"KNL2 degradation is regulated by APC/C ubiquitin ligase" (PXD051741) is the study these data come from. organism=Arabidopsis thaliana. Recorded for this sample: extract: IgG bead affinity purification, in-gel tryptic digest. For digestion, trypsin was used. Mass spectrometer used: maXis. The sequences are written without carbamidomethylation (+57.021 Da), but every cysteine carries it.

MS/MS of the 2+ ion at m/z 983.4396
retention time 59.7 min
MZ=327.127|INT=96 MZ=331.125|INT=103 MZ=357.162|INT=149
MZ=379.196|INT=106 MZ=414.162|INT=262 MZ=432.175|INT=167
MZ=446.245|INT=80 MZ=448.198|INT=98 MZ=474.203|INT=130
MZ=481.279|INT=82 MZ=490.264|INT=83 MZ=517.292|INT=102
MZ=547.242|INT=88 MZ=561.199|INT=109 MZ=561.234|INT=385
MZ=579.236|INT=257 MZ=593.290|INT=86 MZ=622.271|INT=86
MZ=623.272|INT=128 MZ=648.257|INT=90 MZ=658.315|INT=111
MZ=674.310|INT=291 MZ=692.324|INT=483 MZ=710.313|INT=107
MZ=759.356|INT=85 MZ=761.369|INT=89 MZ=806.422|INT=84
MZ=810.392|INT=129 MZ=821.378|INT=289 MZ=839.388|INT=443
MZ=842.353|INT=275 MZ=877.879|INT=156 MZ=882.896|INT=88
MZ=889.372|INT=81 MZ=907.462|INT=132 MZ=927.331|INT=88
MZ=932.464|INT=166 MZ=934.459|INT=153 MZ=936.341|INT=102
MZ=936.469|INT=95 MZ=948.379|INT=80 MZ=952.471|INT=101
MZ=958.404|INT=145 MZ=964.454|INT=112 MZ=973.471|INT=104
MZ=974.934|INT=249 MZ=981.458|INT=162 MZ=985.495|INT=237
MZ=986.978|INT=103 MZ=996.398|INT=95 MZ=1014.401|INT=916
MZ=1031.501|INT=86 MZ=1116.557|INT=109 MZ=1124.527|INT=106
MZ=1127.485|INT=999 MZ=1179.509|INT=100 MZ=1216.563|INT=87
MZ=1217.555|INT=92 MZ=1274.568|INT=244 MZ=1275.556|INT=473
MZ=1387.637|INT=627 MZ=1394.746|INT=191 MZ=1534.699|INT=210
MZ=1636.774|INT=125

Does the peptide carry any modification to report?
None to report.

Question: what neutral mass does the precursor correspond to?
1964.865 Da = 2 × (m/z − 1.00728).

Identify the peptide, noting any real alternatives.
SDQTFLFLGDGYSSEDGK (confidence 0.99)

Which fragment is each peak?
mz,ion
331.125,b3
414.162,b4-H2O
432.175,b4
448.198,y4
490.264,QTFL internal
561.234,b5-H2O
579.236,b5
622.271,y6
674.310,b6-H2O
692.324,b6
759.356,y14-NH3++
821.378,b7-H2O
839.388,b7
842.353,y8
934.459,b8-H2O
952.471,b8
974.934,p-NH3++
996.398,y10-H2O
1014.401,y10
1124.527,b10
1127.485,y11
1274.568,y12
1387.637,y13
1534.699,y14

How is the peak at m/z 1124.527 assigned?
At m/z 1124.527: b10, corresponding to the first 10 residues (SDQTFLFLGD), charge 1+.